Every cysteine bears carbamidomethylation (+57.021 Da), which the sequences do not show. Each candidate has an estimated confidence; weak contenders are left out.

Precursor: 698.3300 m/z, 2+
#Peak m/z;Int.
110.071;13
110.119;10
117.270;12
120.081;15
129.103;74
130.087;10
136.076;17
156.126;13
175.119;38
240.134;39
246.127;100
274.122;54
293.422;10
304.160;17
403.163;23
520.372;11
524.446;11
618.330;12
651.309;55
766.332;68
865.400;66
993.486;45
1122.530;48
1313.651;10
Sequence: CLEKVDAFEER (0.99)
Elemental formula: C59H94N16O21S; Monoisotopic mass: 1394.6500 Da; Precursor mass error: -3.3 ppm; Share of listed intensity explained: 69%; Backbone bonds with an ion: 7 of 10; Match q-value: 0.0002; Protein match: Thiopurine S-methyltransferase (TPMT, P51580); Position in protein: 216-226; Protein's organism: Homo sapiens; Observed mass: 1394.645 Da; Stretches of unproven order: C1-L2, A7-E9
Assignments:
246.13 → a(2)
766.33 → y(6)
865.40 → y(7)
651.31 → y(5)
274.12 → b(2)
1122.53 → y(9)
993.49 → y(8)
175.12 → y(1)
403.16 → b(3)
304.16 → y(2)
120.08 → imm(F)

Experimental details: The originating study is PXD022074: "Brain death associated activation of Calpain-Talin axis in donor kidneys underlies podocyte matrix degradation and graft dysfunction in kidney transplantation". The biological material was derived from Homo sapiens. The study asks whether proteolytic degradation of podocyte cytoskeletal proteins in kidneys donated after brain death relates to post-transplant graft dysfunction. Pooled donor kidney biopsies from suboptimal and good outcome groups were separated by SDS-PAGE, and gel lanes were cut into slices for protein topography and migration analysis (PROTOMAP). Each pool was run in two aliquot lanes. Recorded for this sample: run type: fraction series; material: kidney cortex biopsy, pooled; fraction: gel slice 17. The digest was prepared with trypsin. Note that the instrument was Q Exactive HF.